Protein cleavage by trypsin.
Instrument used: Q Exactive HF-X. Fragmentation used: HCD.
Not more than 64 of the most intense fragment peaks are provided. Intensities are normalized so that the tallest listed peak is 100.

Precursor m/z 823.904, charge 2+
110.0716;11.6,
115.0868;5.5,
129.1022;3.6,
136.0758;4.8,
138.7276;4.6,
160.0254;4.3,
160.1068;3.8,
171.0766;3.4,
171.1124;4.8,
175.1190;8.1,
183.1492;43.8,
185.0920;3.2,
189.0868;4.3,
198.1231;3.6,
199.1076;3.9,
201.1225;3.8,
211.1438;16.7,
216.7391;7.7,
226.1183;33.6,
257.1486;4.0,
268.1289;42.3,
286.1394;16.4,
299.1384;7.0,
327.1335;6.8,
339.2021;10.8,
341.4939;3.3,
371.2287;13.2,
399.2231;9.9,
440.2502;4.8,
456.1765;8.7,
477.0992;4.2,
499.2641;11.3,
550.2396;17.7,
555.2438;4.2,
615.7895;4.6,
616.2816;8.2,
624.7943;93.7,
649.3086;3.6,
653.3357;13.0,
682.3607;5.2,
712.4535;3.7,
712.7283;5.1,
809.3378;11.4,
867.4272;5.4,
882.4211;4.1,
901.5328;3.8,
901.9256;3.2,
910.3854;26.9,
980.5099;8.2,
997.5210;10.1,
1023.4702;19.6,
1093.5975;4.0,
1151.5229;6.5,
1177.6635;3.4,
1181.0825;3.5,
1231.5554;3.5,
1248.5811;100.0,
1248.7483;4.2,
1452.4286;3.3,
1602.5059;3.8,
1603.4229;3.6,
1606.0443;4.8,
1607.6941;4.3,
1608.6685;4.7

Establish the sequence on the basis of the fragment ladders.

The precursor ion (m/z 823.904, charge 2+) has a neutral mass of 1645.793 Da.

In the y series, reading runs from the C-terminus and begins at water plus a proton (19.018):
y1 175.1190: +156.1012 = R
y ion 550.2396: +375.1206 = a gap (residues unknown)
y ion 649.3086: +99.0690 = V
y ion 809.3378: +160.0292 = C(+57.02)
y ion 910.3854: +101.0476 = T
y ion 1023.4702: +113.0848 = L/I
y ion 1151.5229: +128.0527 = Q
y ion 1248.5811: +97.0582 = P
Delta mass, final y ion to intact peptide (MH+): 398.22 = a gap (residues unknown)

b series, N-terminal residue first, counted from a proton (1.007):
b2 189.0868: +188.0795 = a gap consistent with G + M, or S + T
b3 286.1394: +97.0526 = P
b4 399.2231: +113.0837 = L/I

These singly charged ions give only part of the sequence: [gap 188.0795]PLPQLTC[+57.0215]V[gap 375.1206]R. L = Leu or Ile.

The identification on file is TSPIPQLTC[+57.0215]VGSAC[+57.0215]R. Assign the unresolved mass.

Gap 188.0795 -> TS (188.080)
Gap 375.1206 -> GSAC[+57.0215] (375.121)
The whole peptide comes to 1645.792 Da, against 1645.793 measured.

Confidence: 99%
Labelled peaks: 171.0766 = b2-H2O | 175.1190 = y1 | 183.1492 = PI-CO internal | 185.0920 = SP internal | 189.0868 = b2 | 198.1231 = PQ-CO internal | 211.1438 = PI internal | 226.1183 = PQ internal | 268.1289 = b3-H2O | 286.1394 = b3 | 339.2021 = IPQ internal | 371.2287 = a4 | 399.2231 = b4 | 440.2502 = PQLT internal | 550.2396 = y5 | 615.7895 = y11-H2O++ | 616.2816 = y11-NH3++ | 624.7943 = y11++ | 649.3086 = y6 | 809.3378 = y7 | 910.3854 = y8 | 1023.4702 = y9 | 1151.5229 = y10 | 1231.5554 = y11-NH3 | 1248.5811 = y11